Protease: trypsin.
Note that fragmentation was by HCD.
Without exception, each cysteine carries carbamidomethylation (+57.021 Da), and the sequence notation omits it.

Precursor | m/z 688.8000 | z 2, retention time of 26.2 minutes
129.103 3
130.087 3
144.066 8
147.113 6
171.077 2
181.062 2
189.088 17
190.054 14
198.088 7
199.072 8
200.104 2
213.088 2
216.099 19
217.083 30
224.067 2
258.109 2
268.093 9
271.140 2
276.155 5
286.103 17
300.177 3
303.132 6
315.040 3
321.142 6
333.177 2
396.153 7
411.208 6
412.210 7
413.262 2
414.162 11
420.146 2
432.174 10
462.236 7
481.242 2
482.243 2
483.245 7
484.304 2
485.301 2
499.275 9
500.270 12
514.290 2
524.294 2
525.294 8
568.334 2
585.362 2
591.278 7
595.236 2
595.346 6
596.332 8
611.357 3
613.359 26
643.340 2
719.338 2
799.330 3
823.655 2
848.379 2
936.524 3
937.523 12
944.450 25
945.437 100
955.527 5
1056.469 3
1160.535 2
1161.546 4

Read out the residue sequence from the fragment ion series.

From precursor m/z 688.8000 and charge 2+, the neutral mass comes to 1375.585 Da.

Start at 19.018 (water plus a proton) and follow the y series from the C-terminus:
y1 147.113: +128.095 = K
y2 276.155: +129.042 = E
y3 462.236: +186.081 = W
y4 591.278: +129.042 = E
y5 719.338: +128.060 = Q
y6 848.379: +129.041 = possibly E
y7 945.437: +97.058 = P
y9 1160.535: +215.098 = tentatively N + T, or Q + S, order unknown
Step from the last y ion to MH+: 216.06 = tentatively D + T, or E + S, order unknown

b fragments, read from the N-terminus, starting with one proton (1.007):
b2 217.083: +216.076 = tentatively D + T, or E + S, order unknown
b4 432.174: +215.091 = tentatively N + T, or Q + S, order unknown

From these steps alone: [216.076][215.091]P[129.041]QEWEK.

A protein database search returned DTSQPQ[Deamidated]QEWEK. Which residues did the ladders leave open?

- DT: calculated 216.075, observed 216.076
- SQ: calculated 215.091, observed 215.091
- Q[Deamidated]: calculated 129.043, observed 129.041
Whole peptide: calculated 1375.589 Da, measured 1375.585.

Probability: 0.85
Matched peaks: {"y7": 945.437, "b2": 217.083, "internal-SQ": 216.099, "a2": 189.088, "b3-H2O": 286.103, "b4-H2O": 414.162, "b4": 432.174, "b2-H2O": 199.072, "y4": 591.278, "y3": 462.236, "internal-SQ-H2O": 198.088, "y1": 147.113, "y2": 276.155, "y1-H2O": 129.103, "y8-NH3": 1056.469, "y1-NH3": 130.087, "internal-PQ[Deamidated]QEWE": 799.330, "y5": 719.338, "y9": 1160.535, "y6": 848.379, "internal-Q[Deamidated]Q": 258.109}